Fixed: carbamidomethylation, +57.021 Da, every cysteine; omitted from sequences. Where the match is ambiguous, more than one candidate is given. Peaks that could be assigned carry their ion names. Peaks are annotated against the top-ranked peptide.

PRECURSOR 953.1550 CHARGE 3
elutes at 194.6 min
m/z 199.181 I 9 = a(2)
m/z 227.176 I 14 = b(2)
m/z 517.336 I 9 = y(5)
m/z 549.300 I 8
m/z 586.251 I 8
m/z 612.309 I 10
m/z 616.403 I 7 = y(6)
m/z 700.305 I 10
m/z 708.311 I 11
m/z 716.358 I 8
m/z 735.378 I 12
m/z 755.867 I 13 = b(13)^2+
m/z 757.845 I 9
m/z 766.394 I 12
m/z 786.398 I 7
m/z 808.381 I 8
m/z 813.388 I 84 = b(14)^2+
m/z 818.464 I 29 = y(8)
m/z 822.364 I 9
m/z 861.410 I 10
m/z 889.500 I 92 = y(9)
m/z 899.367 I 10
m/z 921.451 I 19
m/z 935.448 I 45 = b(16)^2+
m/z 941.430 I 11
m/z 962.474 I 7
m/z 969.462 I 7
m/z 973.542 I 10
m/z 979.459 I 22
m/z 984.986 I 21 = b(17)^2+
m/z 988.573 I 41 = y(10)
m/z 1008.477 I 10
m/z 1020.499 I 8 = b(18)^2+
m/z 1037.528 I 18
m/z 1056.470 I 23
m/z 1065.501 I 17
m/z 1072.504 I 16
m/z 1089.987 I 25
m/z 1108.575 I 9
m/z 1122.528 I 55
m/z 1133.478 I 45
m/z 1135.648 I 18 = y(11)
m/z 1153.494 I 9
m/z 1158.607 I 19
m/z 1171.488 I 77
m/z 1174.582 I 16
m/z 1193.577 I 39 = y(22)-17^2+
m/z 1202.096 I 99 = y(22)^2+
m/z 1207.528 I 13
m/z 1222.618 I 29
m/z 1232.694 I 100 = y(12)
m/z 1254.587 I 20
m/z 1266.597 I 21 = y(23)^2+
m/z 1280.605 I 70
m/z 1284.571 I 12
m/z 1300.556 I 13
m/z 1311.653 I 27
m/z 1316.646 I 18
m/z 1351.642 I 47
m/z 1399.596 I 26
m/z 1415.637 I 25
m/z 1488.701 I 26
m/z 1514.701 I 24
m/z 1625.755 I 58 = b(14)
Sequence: LLVEPEKRDDAEDDPFVASDVASVLK
Match probability: 0.90
Also possible: none in contention
Modifications: none; Molecular formula: C125H201N31O45; Calculated mass: 2856.4393 Da; Error: +1.4 ppm; Intensity explained: 44%; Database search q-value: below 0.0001; Taxon: Toxoplasma gondii; Neutral mass: 2856.443 Da; Stretches of unproven order: P5-D13, S19-D20, A22-K26

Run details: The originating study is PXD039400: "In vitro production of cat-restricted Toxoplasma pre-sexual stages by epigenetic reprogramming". The study's record names Homo sapiens and Toxoplasma gondii RH. Proteins were cut into peptides with trypsin. Run on Q Exactive HF.